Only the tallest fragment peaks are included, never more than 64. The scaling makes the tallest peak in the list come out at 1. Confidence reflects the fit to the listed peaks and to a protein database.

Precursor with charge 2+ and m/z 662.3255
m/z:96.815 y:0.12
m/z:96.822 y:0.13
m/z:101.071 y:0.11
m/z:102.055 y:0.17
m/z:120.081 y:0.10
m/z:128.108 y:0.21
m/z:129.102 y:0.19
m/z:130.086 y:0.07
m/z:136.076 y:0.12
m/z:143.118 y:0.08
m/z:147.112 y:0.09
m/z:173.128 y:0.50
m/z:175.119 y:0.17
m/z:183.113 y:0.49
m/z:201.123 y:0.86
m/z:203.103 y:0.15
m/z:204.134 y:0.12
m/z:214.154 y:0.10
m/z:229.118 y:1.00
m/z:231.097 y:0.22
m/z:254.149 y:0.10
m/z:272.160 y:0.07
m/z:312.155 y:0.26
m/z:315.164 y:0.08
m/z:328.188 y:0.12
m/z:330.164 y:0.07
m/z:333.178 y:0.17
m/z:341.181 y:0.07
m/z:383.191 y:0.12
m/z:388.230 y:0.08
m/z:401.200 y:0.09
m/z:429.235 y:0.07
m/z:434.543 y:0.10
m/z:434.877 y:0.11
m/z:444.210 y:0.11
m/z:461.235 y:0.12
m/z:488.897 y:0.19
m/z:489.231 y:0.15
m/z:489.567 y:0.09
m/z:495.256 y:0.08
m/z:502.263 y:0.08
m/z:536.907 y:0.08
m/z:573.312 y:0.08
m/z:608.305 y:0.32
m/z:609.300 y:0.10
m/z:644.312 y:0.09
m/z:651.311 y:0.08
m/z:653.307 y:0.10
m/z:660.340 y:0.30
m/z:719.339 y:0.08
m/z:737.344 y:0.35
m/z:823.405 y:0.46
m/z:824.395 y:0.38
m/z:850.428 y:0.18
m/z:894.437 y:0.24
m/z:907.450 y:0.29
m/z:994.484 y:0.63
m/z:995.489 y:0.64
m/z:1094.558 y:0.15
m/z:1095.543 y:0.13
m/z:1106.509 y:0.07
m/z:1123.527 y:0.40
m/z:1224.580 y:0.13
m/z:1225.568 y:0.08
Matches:
- VTESGLEFQE[Carbamidomethyl]K - 75%
Measured neutral mass: 1322.636 Da
Ion assignments: {"147.11": "y1", "333.18": "y2", "461.24": "y3", "608.31": "y4", "737.34": "y5", "850.43": "y6", "907.45": "y7", "994.48": "y8", "1123.53": "y9", "1224.58": "y10", "201.12": "b2", "330.16": "b3", "129.10": "y1-H2O", "130.09": "y1-NH3", "315.16": "y2-H2O", "444.21": "y3-NH3", "719.34": "y5-H2O", "489.23": "y8-NH3²⁺", "1106.51": "y9-NH3", "183.11": "b2-H2O", "312.16": "b3-H2O", "173.13": "a2", "203.10": "internal-TE-CO", "231.10": "internal-TE", "101.07": "imm. Q", "102.06": "imm. E", "120.08": "imm. F", "995.49": "y8 isotope"}

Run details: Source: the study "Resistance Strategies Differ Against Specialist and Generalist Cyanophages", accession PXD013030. Sample details: organism: Synechococcus; treatment: uninfected. Digest: trypsin. Spectra from Q Exactive, fragmentation method HCD.